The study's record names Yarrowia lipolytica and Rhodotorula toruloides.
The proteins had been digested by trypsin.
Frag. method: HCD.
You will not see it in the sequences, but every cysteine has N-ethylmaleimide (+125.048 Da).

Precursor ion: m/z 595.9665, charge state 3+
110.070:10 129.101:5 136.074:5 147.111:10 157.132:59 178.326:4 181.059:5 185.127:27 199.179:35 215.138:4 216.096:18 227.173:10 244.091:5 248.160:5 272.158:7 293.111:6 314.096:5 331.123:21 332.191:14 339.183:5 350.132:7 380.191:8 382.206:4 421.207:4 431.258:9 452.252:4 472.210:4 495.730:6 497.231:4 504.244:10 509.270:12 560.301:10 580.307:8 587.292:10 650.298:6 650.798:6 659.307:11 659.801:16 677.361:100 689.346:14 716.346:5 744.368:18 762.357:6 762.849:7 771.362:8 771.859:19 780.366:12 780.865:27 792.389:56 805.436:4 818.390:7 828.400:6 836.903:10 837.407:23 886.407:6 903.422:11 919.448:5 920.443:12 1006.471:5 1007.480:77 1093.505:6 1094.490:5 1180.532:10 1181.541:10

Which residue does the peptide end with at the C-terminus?
Lysine (K).

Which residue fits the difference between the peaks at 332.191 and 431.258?
The residue mass of valine (V) is 99.068, which matches the gap of 99.067.

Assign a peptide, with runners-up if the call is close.
1. LLELHSSSTEEEVGQK (0.99)

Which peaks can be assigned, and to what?
- immonium H, 110.070
- y1-H2O, 129.101
- y1, 147.111
- a2, 199.179
- b2, 227.173
- y3, 332.191
- internal ELH, 380.191
- y4, 431.258
- y5, 560.301
- y12-H2O 2+, 650.298
- y12-NH3 2+, 650.798
- y12 2+, 659.307
- y6, 689.346
- y14-H2O 2+, 771.362
- y14-NH3 2+, 771.859
- y14 2+, 780.366
- y7, 818.390
- y15-NH3 2+, 828.400
- y15 2+, 836.903
- y8, 919.448
- y9, 1006.471
- y10, 1093.505
- y11, 1180.532
- y11 iso1, 1181.541

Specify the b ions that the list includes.
b2.

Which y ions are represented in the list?
y1, y3, y4, y5, y6, y7, y8, y9, y10, y11, y12, y14 and y15.

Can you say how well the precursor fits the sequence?
The expected m/z is 595.9670, making the error -0.9 ppm.